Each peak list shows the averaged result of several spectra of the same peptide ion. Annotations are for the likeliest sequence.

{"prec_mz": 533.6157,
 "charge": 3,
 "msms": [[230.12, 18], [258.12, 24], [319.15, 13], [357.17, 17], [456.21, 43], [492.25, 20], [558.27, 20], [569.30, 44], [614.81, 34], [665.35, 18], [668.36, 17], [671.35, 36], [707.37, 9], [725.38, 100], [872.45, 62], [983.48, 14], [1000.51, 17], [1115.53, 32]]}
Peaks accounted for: 230.12 [a2], 258.12 [b2], 319.15 [y3], 357.17 [internal LDQ], 456.21 [y4], 492.25 [y9-NH3++], 558.27 [y10++], 569.30 [y5], 614.81 [y11++], 668.36 [y6], 671.35 [y12++], 707.37 [y7-H2O], 725.38 [y7], 872.45 [y8], 983.48 [y9-NH3], 1000.51 [y9], 1115.53 [y10]
Peptide: AWLLDQFGVLHDGK, almost certain
Modifications: none | Share of listed intensity explained: 97% | Order not fixed by the main ion series: A1-W2, D12-K14

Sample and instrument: The biological source of the sample is Zea mays. MS2 fragmentation method: CID.